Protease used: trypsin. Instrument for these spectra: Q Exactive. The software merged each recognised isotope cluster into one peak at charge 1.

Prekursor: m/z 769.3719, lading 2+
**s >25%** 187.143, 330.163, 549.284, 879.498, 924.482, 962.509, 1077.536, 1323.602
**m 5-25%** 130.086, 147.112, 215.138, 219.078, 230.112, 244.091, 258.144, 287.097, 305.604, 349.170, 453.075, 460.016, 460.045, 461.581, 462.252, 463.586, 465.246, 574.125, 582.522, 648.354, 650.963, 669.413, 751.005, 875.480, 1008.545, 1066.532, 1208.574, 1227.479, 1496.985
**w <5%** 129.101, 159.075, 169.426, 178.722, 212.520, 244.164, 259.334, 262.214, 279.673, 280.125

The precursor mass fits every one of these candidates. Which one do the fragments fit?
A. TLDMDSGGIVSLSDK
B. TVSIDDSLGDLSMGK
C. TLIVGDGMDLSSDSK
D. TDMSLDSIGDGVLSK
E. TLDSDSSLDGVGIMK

A

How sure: 0.99
Fragment assignments: y1-H2O 129.101 | y1-NH3 130.086 | y1 147.112 | a2 187.143 | b2 215.138 | b3 330.163 | y3 349.170 | y4 462.252 | y5 549.284 | y6 648.354 | y9 875.480 | y10 962.509 | y11 1077.536 | y12 1208.574 | y13 1323.602